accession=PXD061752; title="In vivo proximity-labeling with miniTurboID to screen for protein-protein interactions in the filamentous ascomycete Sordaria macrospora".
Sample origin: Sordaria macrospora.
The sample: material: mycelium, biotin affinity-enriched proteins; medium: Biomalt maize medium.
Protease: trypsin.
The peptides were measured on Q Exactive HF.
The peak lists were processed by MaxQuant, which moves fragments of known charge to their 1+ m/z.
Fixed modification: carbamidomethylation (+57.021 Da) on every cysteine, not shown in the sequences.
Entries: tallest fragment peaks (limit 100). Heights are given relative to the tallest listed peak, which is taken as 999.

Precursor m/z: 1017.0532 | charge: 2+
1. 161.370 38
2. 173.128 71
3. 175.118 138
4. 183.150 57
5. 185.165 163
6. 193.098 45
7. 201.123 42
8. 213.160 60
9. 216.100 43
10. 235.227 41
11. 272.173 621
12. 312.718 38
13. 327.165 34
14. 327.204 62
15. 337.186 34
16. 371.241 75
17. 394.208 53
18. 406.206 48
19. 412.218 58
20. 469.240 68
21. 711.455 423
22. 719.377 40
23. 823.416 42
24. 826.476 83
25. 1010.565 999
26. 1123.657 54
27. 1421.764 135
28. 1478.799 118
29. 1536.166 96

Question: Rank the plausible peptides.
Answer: SLSGPLGPSNIPSN[+0.9840]GGLLVPR - 99%

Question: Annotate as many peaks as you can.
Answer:
mz,ion
1010.565,y_10
272.173,y_2
711.455,y_7
185.165,int. LV-CO
175.118,y_1
1421.764,y_14
1478.799,y_15
826.476,y_8
371.241,y_3
173.128,a_2
213.160,int. LV
412.218,int. PSNI
1123.657,y_11
201.123,b_2
327.165,b_4-H2O

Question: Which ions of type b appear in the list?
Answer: b2.